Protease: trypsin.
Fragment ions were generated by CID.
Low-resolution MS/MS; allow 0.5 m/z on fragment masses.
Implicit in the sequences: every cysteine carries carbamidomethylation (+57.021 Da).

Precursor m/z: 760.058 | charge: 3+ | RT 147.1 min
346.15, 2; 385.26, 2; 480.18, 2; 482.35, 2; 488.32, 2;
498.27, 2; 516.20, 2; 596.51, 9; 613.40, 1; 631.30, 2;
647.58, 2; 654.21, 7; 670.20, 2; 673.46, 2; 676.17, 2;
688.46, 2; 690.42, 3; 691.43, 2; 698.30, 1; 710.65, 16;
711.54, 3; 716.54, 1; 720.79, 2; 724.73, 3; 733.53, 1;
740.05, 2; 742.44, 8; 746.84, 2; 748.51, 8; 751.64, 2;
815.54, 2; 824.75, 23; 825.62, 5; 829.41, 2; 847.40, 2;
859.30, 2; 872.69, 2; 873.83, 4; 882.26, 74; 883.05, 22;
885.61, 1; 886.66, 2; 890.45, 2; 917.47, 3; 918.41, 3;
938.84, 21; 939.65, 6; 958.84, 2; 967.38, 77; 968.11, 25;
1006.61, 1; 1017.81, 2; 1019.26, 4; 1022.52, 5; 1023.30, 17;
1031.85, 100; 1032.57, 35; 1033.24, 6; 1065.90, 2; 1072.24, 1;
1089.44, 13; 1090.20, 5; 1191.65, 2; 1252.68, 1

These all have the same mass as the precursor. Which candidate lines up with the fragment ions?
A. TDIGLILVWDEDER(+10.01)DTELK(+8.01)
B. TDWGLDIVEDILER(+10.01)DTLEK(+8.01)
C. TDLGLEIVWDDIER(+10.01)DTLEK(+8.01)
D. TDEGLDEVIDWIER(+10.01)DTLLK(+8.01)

The answer is D. The counts of b and y ions that match are 7 for A, 7 for B, 7 for C and 15 for D.

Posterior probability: 99%
Annotation:
| m/z | ion |
|---|---|
| 346.15 | b3 |
| 385.26 | b4-H2O |
| 482.35 | y4 |
| 516.20 | b5 |
| 596.51 | y9++ |
| 631.30 | b6 |
| 710.65 | y11++ |
| 742.44 | b7-H2O |
| 815.54 | y13-H2O++ |
| 824.75 | y13++ |
| 882.26 | y14++ |
| 938.84 | y15++ |
| 967.38 | y16++ |
| 1022.52 | y17-H2O++ |
| 1031.85 | y17++ |
| 1089.44 | y18++ |